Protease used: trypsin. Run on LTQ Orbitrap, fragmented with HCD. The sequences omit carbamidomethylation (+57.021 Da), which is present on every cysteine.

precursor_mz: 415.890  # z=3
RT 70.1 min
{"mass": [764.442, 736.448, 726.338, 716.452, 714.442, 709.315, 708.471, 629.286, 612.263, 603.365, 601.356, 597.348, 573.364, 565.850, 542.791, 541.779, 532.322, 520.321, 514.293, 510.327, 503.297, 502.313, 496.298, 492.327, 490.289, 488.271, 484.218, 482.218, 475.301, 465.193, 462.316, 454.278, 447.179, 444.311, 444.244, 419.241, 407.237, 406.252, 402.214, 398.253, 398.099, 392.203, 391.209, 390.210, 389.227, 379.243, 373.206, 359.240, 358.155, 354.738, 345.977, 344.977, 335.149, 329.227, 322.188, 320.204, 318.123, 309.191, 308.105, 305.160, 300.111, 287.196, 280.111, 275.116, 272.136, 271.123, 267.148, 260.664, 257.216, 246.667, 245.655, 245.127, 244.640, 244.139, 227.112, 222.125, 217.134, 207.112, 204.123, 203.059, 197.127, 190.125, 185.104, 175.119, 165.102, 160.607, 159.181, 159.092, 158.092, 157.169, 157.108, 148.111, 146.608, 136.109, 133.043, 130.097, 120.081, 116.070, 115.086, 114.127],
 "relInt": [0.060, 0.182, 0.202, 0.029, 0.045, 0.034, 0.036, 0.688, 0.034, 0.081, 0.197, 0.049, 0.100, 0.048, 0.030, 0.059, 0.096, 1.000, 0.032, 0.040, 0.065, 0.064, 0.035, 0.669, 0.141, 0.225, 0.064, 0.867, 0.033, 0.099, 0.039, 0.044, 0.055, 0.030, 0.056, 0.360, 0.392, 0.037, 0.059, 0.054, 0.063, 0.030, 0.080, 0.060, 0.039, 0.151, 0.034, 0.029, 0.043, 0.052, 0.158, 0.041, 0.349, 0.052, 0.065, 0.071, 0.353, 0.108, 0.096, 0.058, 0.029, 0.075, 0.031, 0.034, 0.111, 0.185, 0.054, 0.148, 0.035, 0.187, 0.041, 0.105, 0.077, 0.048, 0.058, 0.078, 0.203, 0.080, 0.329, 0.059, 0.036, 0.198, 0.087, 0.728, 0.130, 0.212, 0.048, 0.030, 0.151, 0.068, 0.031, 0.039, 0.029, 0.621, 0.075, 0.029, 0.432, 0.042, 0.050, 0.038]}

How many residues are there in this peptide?
It contains 9 residues.

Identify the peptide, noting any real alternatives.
{"(+32.06)-MRSLPFFCR": "90%"}

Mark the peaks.
- b(4), 520.32
- y(3), 482.22
- y(1), 175.12
- y(4), 629.29
- a(4), 492.33
- a(1), 136.11
- immonium F, 120.08
- b(3), 407.24
- y(2)-17, 318.12
- y(2), 335.15
- b(3)^2, 204.12
- b(2)^2, 160.61
- int PF-28, 217.13
- y(5), 726.34
- a(6), 736.45
- a(3), 379.24
- y(1)-17, 158.09
- b(4)^2, 260.66
- b(5)^2, 309.19
- int PF, 245.13
- y(3)-17, 465.19
- int FC, 308.11
- immonium C(cam), 133.04
- b(2), 320.20
- b(4)-17, 503.30
- b(4)-18, 502.31
- b(6), 764.44
- b(3)-17, 390.21
- y(8)^2, 541.78
- int RS, 244.14
- int RSLP, 454.28
- b(3)-18, 389.23
- y(5)-17, 709.32
- y(4)-17, 612.26
- y(1)-18, 157.11
- int FC-28, 280.11

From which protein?
Riboflavin kinase (Rfk, Q8CFV9), residues 1 to 9.

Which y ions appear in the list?
y1, y2, y3, y4, y5 and y8.

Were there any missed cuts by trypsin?
1 skipped, after R2.